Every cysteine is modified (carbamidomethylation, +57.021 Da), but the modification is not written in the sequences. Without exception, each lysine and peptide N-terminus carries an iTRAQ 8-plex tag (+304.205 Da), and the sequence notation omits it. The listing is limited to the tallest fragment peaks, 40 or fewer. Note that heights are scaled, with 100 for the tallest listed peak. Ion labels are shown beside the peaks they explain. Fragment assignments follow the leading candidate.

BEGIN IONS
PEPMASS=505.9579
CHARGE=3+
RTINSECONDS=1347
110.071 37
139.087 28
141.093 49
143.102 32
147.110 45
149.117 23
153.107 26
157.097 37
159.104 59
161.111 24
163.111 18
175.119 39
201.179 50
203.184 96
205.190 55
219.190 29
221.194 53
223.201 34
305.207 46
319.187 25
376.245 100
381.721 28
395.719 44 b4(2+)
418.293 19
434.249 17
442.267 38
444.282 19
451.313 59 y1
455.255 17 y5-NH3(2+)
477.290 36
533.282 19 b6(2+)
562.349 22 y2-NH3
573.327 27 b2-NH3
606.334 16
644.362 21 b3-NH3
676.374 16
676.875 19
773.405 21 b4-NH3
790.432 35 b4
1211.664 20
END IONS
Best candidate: REAEFQK [0.80]

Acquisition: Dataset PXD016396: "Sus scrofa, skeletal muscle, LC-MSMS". The sample originates from Sus scrofa domesticus. Conditions of this sample: run type: fraction series; strain: Duroc x Landrace x Large White crossbred; material: longissimus dorsi skeletal muscle; multiplexed diets: control (1.31% lysine), lysine deficiency (0.83% lysine), lysine rescue, pooled reference; fraction: 8. Proteins were subjected to digestion with trypsin. Spectra were acquired by HCD fragmentation; the instrument was Orbitrap Fusion.